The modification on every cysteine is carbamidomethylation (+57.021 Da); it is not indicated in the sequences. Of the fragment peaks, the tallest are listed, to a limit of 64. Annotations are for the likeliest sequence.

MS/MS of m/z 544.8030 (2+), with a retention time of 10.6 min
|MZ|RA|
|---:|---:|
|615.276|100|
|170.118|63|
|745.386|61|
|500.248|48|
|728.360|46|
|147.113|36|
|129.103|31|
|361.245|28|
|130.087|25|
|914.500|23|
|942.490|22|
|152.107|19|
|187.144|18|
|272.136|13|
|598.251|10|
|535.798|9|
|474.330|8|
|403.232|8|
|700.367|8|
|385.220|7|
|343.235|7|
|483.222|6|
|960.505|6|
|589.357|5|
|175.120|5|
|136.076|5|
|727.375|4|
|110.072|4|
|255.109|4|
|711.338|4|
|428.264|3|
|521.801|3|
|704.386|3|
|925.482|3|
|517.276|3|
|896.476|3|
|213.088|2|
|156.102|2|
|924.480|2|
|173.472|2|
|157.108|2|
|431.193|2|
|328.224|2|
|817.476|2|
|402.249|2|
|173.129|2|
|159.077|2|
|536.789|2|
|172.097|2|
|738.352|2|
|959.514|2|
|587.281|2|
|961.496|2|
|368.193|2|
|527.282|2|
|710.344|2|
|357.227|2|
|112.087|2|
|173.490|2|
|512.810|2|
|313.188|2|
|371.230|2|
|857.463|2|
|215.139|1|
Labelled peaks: 147.113 y1, 361.245 y2, 474.330 y3, 589.357 y4, 704.386 y5, 817.476 y6, 272.136 b2, 385.220 b3, 500.248 b4, 615.276 b5, 728.360 b6, 942.490 b7, 129.103 y1-H2O, 130.087 y1-NH3, 343.235 y2-H2O, 255.109 b2-NH3, 368.193 b3-NH3, 483.222 b4-NH3, 598.251 b5-NH3, 710.344 b6-H2O, 711.338 b6-NH3, 924.480 b7-H2O, 357.227 a3, 587.281 a5, 700.367 a6, 914.500 a7, 535.798 parent-H2O^2, 328.224 int. LK[+86.0368], 112.087 Imm-R-NH3
Candidate: RDLDDLK[+86.0368]K 90%
Calculated monoisotopic mass: 1087.5873 Da
Error: +3.8 ppm
Cleavages seen: 6 of 7
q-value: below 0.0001
Protein: Sodium/potassium-transporting ATPase subunit alpha-3 (Atp1a3, Q6PIC6)
Location: 20-27
Species: Mus musculus
Measured neutral mass: 1087.591 Da
Residues the ladder does not order: R1-D2

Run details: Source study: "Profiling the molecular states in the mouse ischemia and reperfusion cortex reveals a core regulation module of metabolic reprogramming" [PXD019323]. The sample was sourced from Mus musculus. Digestion protease: trypsin. The mass spectrometer used was Q Exactive Plus, with HCD as the fragmentation method.